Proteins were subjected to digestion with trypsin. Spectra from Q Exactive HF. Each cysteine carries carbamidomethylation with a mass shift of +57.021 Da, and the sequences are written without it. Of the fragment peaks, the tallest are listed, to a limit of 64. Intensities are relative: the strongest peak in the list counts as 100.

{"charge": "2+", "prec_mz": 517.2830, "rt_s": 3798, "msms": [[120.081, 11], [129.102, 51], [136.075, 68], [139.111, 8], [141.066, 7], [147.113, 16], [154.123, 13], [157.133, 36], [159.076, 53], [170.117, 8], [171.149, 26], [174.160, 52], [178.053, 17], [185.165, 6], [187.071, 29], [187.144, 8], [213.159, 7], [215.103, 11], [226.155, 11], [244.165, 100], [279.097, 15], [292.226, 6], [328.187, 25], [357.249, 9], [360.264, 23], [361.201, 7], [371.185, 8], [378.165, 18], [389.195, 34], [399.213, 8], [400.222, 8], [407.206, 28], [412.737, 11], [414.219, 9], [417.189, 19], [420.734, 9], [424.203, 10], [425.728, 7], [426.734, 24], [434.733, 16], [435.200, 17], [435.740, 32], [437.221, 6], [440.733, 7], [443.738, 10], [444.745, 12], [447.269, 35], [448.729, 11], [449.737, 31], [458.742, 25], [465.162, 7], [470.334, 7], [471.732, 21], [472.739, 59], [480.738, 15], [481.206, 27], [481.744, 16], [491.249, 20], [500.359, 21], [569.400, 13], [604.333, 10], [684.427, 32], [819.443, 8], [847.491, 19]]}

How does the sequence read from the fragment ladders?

For the precursor at m/z 517.2830 in charge state 2+, the neutral mass is 1032.551 Da.

y series | from C-terminus | start H2O + H+ (19.018):
y1 147.113: +128.095 = K
y2 244.165: +97.052 = P
y3 357.249: +113.084 = L/I
y4 470.334: +113.085 = L/I
y5 569.400: +99.066 = V
y6 684.427: +115.027 = D
y7 847.491: +163.064 = Y
Step from the final y ion to the whole peptide (MH+): 186.07 = a gap, perhaps W, or A + D, or E + G

Starting from a proton (1.007), the b series reads from the N-terminus:
b? 187.071: +186.064 = a gap, perhaps W, or A + D, or E + G
b? 465.162: +278.091 = a gap, perhaps D + Y, or F + M, or M + M(+15.99)

The steps fix [gap 186.064]YDVLLPK, where a mass stands for residues that they leave open. Read L as L or I.

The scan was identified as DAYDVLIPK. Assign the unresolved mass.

The gap of 186.064 is DA, calculated 186.064.
Whole peptide: calculated 1032.549 Da, measured 1032.551.

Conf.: 99%
Ions assigned: y1-H2O+ at 129.102; imm. Y at 136.075; y1+ at 147.113; a2+ at 159.076; b2+ at 187.071; y2-H2O+ at 226.155; y2+ at 244.165; DVL internal at 328.187; y3+ at 357.249; YDV internal at 378.165; b4+ at 465.162; y4+ at 470.334; YDVL internal at 491.249; y5+ at 569.400; y6+ at 684.427; y7+ at 847.491